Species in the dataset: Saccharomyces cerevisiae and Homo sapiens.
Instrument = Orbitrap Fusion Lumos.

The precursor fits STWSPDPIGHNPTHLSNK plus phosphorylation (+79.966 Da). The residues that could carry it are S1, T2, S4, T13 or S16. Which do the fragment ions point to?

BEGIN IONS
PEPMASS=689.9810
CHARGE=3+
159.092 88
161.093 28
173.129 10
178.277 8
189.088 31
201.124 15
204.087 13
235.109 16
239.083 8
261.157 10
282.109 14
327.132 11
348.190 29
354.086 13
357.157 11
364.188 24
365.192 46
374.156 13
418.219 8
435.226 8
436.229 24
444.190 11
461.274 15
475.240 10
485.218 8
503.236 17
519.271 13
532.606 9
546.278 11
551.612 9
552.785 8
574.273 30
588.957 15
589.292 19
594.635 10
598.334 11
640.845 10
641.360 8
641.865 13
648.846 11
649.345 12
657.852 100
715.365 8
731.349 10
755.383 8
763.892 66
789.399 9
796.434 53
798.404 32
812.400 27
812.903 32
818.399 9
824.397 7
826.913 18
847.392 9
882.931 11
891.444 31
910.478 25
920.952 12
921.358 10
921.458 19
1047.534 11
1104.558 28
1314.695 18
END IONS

The site that agrees with b2 at 189.088 and y15++ at 847.392 is S4 and not T2. ion(s): b2 at 189.088 and y15++ at 847.392 | fits: S4 | does not fit: S1. A modification at S4 accounts for y12++ at 657.852, y14++ at 763.892 and y7 at 796.434, whereas one at T13 does not. It is on S4, making the peptide STWS(+79.97)PDPIGHNPTHLSNK.

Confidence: 99%
Fragment annotation: 159.092: immonium W, 161.093: a2, 173.129: int LS-CO, 189.088: b2, 201.124: int LS, 261.157: y2, 348.190: y3, 354.086: int WS(+79.97), 357.157: b3-H2O, 444.190: b4-H3PO4, 461.274: y4, 519.271: int PIGHN, 552.785: y10++, 598.334: y5, 648.846: y12-H2O++, 649.345: y12-NH3++, 657.852: y12++, 715.365: y13++, 755.383: y14-NH3++, 763.892: y14++, 796.434: y7, 798.404: y15-H3PO4++, 847.392: y15++, 891.444: y16-H3PO4++, 910.478: y8, 1047.534: y9, 1104.558: y10, 1314.695: y12